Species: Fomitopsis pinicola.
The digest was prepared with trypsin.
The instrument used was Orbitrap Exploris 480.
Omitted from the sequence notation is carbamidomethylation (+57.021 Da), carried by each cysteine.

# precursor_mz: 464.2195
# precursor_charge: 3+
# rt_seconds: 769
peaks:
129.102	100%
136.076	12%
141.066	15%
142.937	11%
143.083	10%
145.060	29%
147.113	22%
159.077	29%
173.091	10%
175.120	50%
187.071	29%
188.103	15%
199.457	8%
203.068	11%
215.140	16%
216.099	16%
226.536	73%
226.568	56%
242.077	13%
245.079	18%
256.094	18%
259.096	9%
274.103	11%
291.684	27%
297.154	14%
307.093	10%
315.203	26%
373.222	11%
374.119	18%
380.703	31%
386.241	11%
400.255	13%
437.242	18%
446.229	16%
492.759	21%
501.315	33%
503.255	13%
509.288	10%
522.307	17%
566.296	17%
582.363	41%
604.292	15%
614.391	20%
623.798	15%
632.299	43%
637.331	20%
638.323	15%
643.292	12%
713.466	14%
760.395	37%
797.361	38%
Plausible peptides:
  GSDEEIKEQAER - 0.99
Molecular formula: C55H91N17O25
Theoretical neutral mass: 1389.6372 Da
Explained intensity: 26%
Bonds covered: 7 of 11
Protein: Orotidine 5'-phosphate decarboxylase (FOMPIDRAFT_1115206, S8FR75)
Protein positions: 247-258
Precursor neutral mass: 1389.637 Da
Residues whose order the peaks leave open: G1-S2, D3-E5, A10-E11
Fragment assignments: 145.060 is b2, 175.120 is y1, 188.103 is y3^2, 242.077 is b3-H2O, 374.119 is int. DEE, 380.703 is y6^2, 437.242 is y7^2, 492.759 is y8-H2O^2, 503.255 is y4, 623.798 is y10^2, 632.299 is y5, 760.395 is y6